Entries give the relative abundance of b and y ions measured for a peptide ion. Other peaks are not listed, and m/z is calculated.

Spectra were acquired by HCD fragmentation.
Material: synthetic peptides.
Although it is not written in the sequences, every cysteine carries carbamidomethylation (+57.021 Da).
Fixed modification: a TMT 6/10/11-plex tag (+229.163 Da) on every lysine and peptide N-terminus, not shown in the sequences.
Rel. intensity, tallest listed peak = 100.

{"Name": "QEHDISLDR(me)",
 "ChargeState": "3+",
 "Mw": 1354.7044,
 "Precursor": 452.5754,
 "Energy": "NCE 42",
 "peak_mz": [189.135, 304.162, 312.669, 358.229, 370.182, 417.246, 426.724, 435.227, 470.240, 487.271, 504.278, 617.362, 624.330, 732.389, 739.357],
 "height": [78.0, 11.0, 47.0, 71.0, 51.0, 10.0, 1.0, 1.0, 3.0, 100.0, 41.0, 16.0, 3.0, 11.0, 6.0],
 "label": ["y1", "y2", "b3++", "b1", "b4++", "y3", "b5++", "y7++", "b6++", "b2", "y4", "y5", "b3", "y6", "b4"]}

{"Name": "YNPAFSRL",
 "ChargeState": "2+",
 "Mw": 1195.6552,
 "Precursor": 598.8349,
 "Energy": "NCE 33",
 "peak_mz": [132.102, 288.203, 375.235, 393.234, 507.276, 522.303, 533.288, 593.341, 604.329, 675.366, 690.393, 804.436, 822.435, 909.467],
 "height": [6.0, 5.0, 8.0, 54.0, 100.0, 7.0, 59.0, 4.0, 6.0, 65.0, 47.0, 38.0, 32.0, 15.0],
 "label": ["y1", "y2", "y3", "b1", "b2", "y4", "b7++", "y5", "b3", "b4", "y6", "y7", "b5", "b6"]}

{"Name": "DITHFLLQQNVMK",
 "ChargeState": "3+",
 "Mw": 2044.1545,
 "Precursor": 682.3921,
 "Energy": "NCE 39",
 "peak_mz": [345.197, 348.698, 376.276, 422.232, 458.281, 478.774, 507.316, 535.316, 559.329, 599.345, 606.385, 663.374, 696.388, 720.428, 843.456, 848.486, 956.540, 976.545, 1069.624, 1089.629],
 "height": [7.0, 100.0, 44.0, 99.0, 9.0, 42.0, 63.0, 13.0, 44.0, 8.0, 21.0, 5.0, 54.0, 25.0, 22.0, 17.0, 12.0, 11.0, 6.0, 6.0],
 "label": ["b1", "b4++", "y1", "b5++", "b2", "b6++", "y2", "b7++", "b3", "b8++", "y3", "b9++", "b4", "y4", "b5", "y5", "b6", "y6", "b7", "y7"]}

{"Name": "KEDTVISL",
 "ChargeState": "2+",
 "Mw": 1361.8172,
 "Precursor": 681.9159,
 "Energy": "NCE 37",
 "peak_mz": [132.102, 219.134, 466.776, 516.310, 572.853, 587.428, 616.369, 831.498, 932.545, 1031.614],
 "height": [5.1, 15.2, 100.0, 83.6, 27.8, 2.5, 7.6, 8.9, 8.9, 7.6],
 "label": ["y1", "y2", "b4++", "b5++", "b6++", "b1", "b7++", "b3", "b4", "b5"]}

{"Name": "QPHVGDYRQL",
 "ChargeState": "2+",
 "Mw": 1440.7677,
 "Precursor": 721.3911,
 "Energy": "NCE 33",
 "peak_mz": [260.160, 358.229, 416.262, 432.232, 455.282, 494.254, 542.780, 579.325, 591.815, 592.340, 655.844, 691.409, 748.430, 751.373, 850.442, 863.457, 987.501, 1026.521, 1084.553],
 "height": [1.0, 82.0, 2.0, 2.0, 2.0, 3.0, 10.0, 100.0, 18.0, 14.0, 5.0, 10.0, 1.0, 11.0, 7.0, 56.0, 3.0, 2.0, 56.0],
 "label": ["y2", "b1", "y3", "b6++", "b2", "y8++", "y9++", "y4", "b8++", "b3", "b9++", "b4", "b5", "y6", "y7", "b6", "y8", "b7", "y9"]}